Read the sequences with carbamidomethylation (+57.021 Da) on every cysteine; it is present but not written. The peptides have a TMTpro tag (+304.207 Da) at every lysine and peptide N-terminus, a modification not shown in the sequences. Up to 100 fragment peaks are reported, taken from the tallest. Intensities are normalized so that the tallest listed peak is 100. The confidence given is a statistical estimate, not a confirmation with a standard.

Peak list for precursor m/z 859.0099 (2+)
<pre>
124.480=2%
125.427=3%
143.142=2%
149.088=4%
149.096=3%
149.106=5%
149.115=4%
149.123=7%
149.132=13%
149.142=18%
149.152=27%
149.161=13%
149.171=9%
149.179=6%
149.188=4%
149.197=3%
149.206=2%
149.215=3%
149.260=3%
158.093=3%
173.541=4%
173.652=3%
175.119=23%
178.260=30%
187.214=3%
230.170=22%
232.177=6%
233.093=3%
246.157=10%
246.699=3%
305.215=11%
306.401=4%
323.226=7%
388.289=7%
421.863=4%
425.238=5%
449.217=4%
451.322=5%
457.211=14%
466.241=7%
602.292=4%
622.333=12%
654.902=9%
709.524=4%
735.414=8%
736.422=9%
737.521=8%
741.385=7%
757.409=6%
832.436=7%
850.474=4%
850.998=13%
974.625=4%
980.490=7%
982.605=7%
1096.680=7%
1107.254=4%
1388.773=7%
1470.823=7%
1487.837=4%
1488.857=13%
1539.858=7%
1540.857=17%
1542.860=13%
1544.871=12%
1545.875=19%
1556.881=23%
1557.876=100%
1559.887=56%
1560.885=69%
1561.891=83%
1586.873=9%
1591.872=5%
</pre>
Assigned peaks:
ion	m/z
y1-NH3	158.09
y1	175.12
whole tag	305.22
y8++	425.24
y4-NH3	449.22
y4	466.24
y6	622.33
b7++	654.90
a1	709.52
y7	735.41
b1	737.52
y8-NH3	832.44
y9	980.49
b3	982.61
Assignment: KMNLGVGAYR (prob. 90%)
Explained intensity: 13%
Bond coverage: 7 of 9
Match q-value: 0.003
Protein: Aspartate aminotransferase, mitochondrial (Got2, P05202)
Residues: 59-68
Taxon: Mus musculus
Observed mass: 1716.005 Da

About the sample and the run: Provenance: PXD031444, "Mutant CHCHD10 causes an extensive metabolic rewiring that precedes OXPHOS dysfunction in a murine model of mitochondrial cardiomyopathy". Sample source (organism): Mus musculus. The sample: material: heart. The proteins were cleaved with trypsin. These are HCD spectra acquired on Orbitrap Fusion Lumos.